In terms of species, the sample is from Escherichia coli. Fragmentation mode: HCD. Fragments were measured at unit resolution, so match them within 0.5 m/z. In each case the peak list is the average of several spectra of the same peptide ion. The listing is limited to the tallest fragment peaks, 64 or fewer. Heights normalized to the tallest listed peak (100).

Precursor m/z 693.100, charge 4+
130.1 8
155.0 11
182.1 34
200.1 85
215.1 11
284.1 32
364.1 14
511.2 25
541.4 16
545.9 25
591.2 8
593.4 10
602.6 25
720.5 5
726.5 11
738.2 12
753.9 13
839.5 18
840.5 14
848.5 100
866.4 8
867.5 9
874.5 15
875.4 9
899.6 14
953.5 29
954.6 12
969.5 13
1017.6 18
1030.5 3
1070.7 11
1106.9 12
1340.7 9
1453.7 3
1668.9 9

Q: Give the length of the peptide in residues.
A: The peptide is 24 residues long.

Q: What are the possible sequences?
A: QVPWVQPHEPPVGDIHSGYWELAK (99%)

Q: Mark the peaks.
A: 866.4: y7, 953.5: y8 +S, 545.9: y9++ +H, 602.6: y10++ +I, 1668.9: y15, 899.6: y16++ +E, 753.9: y20+++, 511.2: b4, 726.5: b13++, 130.1: y1-NH3, 200.1: a2 or y2-H2O, 593.4: b5-NH3 or y10-H2O++, 738.2: b6 or y13++, 848.5: y22+++ or y7-H2O, 954.6: y8 isotope

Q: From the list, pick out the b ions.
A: b4 and b13.

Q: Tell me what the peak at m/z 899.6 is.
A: You are looking at y16++ at m/z 899.6, which corresponds to the last 16 residues (EPPVGDIHSGYWELAK), charge 2+.

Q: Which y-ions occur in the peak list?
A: y7, y8, y9, y10, y15, y16 and y20.

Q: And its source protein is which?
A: Peptidoglycan D,D-transpeptidase MrdA (mrdA, P0AD65), residues 493 to 516.